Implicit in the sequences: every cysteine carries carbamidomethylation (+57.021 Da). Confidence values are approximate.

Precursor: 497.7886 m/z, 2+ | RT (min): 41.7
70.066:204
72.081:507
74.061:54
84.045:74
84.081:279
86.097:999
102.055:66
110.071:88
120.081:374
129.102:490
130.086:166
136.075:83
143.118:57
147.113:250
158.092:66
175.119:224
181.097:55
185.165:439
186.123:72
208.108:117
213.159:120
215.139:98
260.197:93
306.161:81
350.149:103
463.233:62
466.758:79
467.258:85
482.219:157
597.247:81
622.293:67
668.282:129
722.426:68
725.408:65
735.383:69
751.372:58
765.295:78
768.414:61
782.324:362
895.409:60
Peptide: SGKYWIIK - 0.75
Precursor neutral mass: 993.563 Da
Peak assignments:
147.113  y1
260.197  y2
722.426  y5
622.293  b5
735.383  b6
129.102  y1-H2O
130.086  y1-NH3
463.233  int. YWI
84.081  imm(K-NH3)
86.097  imm(L/I)
136.075  imm(Y)

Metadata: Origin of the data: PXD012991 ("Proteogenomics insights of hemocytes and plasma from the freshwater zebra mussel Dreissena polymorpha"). Source species: Dreissena polymorpha. Proteins run briefly into SDS-PAGE, excised as a single band, trypsin digested; peptides analysed by LC-MS/MS on a Q Exactive HF. Digested with trypsin.